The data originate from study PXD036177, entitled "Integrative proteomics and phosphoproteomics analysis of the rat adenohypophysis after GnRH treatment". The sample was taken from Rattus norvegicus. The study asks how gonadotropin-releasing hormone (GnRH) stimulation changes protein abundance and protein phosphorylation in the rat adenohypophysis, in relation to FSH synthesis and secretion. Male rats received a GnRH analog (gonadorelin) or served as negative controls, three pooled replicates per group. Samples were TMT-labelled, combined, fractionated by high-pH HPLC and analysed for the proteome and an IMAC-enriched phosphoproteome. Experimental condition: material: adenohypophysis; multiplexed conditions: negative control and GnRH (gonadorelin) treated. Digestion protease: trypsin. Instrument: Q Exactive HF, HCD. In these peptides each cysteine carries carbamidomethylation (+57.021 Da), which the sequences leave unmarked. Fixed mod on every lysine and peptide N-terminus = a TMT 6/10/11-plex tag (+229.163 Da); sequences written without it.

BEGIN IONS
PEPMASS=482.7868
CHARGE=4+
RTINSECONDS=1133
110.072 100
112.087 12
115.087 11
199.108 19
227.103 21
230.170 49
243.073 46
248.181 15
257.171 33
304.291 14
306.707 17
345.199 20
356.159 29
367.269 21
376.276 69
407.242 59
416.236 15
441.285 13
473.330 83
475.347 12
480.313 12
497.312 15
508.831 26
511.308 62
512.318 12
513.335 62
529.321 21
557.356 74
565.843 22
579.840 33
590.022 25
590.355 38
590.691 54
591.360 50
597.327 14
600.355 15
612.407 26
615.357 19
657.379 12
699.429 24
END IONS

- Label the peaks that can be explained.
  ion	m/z
y1	376.276
y2	473.330
y4	699.429
b5^2	511.308
b6^2	579.840
b7^2	615.357
imm H	110.072
cleaved tag	230.170

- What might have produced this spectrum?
  SKPSYHAPEPK [99%]

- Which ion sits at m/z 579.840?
  m/z 579.840 represents b6^2, namely the first 6 residues (SKPSYH), charge 2+.